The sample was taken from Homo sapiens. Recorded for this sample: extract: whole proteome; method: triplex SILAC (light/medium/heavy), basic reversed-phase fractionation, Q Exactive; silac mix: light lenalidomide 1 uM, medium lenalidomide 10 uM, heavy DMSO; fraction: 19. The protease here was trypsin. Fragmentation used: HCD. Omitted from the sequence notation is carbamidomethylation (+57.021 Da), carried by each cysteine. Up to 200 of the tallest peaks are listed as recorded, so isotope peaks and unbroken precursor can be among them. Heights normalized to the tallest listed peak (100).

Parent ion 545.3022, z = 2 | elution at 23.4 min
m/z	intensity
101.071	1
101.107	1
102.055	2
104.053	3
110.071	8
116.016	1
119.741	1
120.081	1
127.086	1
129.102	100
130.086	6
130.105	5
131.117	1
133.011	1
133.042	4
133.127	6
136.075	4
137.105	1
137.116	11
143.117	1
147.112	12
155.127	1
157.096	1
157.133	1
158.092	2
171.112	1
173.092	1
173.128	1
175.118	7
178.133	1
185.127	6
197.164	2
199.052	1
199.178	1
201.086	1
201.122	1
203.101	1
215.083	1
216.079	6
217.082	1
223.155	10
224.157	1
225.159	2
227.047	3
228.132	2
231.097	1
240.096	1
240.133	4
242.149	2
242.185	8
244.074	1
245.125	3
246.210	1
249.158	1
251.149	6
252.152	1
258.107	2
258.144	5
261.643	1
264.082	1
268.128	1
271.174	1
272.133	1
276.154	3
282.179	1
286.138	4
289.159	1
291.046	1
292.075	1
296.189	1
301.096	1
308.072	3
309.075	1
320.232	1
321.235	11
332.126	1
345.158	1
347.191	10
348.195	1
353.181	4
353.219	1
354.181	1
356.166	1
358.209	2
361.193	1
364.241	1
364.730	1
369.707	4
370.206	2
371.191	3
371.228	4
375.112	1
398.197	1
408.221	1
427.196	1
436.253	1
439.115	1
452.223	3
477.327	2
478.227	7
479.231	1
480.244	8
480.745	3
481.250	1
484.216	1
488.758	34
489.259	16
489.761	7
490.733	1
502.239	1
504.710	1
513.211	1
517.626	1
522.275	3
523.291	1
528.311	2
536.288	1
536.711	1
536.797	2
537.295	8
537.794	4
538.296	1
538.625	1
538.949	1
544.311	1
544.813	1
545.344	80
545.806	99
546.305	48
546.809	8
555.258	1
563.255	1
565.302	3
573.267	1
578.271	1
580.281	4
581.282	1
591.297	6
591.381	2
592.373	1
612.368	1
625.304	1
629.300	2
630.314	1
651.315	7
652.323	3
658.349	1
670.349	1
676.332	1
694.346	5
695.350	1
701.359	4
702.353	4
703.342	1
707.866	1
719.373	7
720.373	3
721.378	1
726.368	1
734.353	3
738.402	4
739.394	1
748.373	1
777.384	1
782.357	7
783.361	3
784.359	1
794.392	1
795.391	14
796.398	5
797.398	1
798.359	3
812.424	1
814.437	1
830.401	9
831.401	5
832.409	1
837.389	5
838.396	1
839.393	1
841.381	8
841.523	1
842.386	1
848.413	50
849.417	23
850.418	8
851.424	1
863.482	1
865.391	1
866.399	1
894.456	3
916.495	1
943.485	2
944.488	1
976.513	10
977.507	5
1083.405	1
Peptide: IKEQLMAEK 99%
Mods: none
Elemental formula: C47H84N12O15S
Protein: Zinc finger protein 362 (ZNF362, Q5T0B9)
Protein positions: 44-52
Protein's organism: Homo sapiens
Precursor neutral mass: 1088.590 Da
Order taken from the database: Q4-L5
Fragment matches: 101.07 -> imm Q; 101.11 -> imm K; 102.06 -> imm E; 104.05 -> imm M; 129.10 -> y1-18; 130.09 -> y1-17; 130.11 -> y1-18 M+1; 147.11 -> y1; 225.16 -> b2-17; 242.19 -> b2; 258.14 -> y2-18; 276.15 -> y2; 332.13 -> internal-MAE; 347.19 -> y3; 348.20 -> y3 M+1; 353.18 -> internal-EQL-18; 353.22 -> b3-18; 354.18 -> internal-EQL-18 M+1; 371.19 -> internal-EQL; 371.23 -> b3; 478.23 -> y4; 479.23 -> y4 M+1; 480.24 -> y8-17^2+; 480.75 -> y8-17^2+ M+1; 481.25 -> y8-17^2+ M+2; 488.76 -> y8^2+; 489.26 -> y8^2+ M+1; 489.76 -> y8^2+ M+2; 612.37 -> b5; 701.36 -> y6-18; 702.35 -> y6-17; 719.37 -> y6; 720.37 -> y6 M+1; 721.38 -> y6 M+2; 814.44 -> b7; 830.40 -> y7-18; 831.40 -> y7-18 M+1; 832.41 -> y7-18 M+2; 848.41 -> y7; 849.42 -> y7 M+1; 850.42 -> y7 M+2; 851.42 -> y7 M+3; 943.49 -> b8; 944.49 -> b8 M+1; 976.51 -> y8